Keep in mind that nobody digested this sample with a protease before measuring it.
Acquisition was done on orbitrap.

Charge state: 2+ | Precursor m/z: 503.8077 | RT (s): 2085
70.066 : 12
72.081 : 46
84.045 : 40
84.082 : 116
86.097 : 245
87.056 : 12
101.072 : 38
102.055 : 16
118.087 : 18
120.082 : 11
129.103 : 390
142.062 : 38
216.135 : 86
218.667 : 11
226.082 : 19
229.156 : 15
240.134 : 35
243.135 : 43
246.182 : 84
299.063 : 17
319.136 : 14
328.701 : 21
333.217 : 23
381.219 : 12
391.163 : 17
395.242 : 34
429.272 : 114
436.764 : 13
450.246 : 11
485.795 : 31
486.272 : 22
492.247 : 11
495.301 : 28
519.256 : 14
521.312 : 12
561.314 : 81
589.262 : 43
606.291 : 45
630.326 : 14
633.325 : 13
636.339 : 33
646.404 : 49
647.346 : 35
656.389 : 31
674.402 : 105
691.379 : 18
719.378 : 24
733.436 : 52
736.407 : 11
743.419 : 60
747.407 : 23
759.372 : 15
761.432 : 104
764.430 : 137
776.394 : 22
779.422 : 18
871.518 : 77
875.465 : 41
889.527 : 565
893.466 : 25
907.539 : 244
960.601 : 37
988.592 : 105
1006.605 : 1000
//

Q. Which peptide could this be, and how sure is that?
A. REFKLSKV [almost certain]

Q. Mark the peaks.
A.
| m/z | ion |
|---|---|
| 72.081 | imm(V) |
| 84.045 | imm(E-18) |
| 84.082 | imm(K-17) |
| 86.097 | imm(L/I) |
| 102.055 | imm(E) |
| 118.087 | y1 |
| 120.082 | imm(F) |
| 229.156 | y2-17 |
| 246.182 | y2 |
| 328.701 | b5-18(2+) |
| 333.217 | y3 |
| 381.219 | b6(2+) |
| 429.272 | y4-17 |
| 495.301 | precursor-17(2+) |
| 561.314 | b4 |
| 646.404 | a5 |
| 656.389 | b5-18 |
| 674.402 | b5 |
| 733.436 | a6 |
| 743.419 | b6-18 |
| 761.432 | b6 |
| 871.518 | b7-18 |
| 889.527 | b7 |
| 1006.605 | precursor |

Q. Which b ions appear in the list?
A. b4, b5, b6 and b7.

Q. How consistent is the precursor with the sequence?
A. +3.7 ppm, based on a calculated m/z of 503.8058.